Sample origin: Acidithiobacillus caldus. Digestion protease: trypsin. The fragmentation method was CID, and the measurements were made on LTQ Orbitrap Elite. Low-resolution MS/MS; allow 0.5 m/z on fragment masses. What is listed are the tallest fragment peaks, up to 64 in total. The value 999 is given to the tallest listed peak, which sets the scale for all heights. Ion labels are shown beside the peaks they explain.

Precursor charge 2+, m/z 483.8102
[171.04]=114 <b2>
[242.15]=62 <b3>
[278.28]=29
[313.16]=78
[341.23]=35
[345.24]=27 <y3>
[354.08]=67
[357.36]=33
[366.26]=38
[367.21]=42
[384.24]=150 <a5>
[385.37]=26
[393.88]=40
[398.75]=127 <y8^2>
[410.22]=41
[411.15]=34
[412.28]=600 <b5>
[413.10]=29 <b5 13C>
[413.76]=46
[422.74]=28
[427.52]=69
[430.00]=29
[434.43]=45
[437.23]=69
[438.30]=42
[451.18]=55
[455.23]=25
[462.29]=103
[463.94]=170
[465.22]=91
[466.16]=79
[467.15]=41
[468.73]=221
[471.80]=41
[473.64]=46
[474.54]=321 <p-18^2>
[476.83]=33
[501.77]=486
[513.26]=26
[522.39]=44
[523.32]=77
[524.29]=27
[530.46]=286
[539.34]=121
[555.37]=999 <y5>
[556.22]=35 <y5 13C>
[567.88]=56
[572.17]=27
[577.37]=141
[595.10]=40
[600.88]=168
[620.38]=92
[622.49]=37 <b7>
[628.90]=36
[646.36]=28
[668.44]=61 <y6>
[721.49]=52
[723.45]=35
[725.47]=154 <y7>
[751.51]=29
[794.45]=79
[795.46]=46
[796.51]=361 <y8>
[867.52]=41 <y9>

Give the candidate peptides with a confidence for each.
VAAGLPLGLR
Certainty: near certain, 99%

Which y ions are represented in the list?
y3, y5, y6, y7, y8 and y9.

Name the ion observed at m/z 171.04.
The signal at m/z 171.04 is annotated b2: the first 2 residues (VA), charge 1+.

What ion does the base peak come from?
mz=555.37; ion=y5; description=the last 5 residues (PLGLR), charge 1+

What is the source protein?
Biotin carboxylase (BAE27_11830, A0A1E7YWQ9), residues 317 to 326.